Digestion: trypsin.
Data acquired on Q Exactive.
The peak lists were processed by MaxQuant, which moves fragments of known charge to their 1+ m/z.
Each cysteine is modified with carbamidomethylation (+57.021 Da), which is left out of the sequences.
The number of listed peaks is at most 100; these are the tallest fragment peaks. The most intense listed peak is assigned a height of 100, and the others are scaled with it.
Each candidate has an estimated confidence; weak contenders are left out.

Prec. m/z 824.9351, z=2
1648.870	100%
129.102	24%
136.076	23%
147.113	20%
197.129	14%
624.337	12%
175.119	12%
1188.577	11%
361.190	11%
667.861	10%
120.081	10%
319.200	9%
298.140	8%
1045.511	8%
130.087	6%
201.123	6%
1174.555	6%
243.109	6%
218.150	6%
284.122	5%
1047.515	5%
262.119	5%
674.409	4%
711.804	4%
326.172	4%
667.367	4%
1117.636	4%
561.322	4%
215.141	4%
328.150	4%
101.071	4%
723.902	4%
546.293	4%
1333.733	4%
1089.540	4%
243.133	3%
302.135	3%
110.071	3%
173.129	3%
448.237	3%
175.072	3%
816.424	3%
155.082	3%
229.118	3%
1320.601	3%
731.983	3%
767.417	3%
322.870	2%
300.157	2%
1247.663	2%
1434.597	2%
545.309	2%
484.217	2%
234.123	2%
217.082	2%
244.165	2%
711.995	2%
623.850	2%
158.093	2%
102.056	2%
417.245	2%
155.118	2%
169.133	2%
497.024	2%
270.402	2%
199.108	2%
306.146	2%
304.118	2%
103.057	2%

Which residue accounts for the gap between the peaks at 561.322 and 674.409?
Taking the difference yields 113.087, in agreement with leucine or isoleucine (L/I), residue mass 113.084.

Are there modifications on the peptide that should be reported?
None.

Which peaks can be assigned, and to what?
  147.113 y1
  218.150 y2
  319.200 y3
  448.237 y4
  561.322 y5
  674.409 y6
  1117.636 y10
  623.850 y11++
  1333.733 y12
  667.367 y12++
  723.902 y13++
  767.417 y14++
  129.102 y1-H2O
  130.087 y1-NH3
  201.123 y2-NH3
  298.140 b3-H2O
  175.072 a2
  816.424 prec-NH3++
  1648.870 prec
  284.122 int ETA-H2O
  302.135 int ETA
  102.056 imm. E

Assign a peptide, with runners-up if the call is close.
1) DSLSESDKIILETAK (firm, 99%)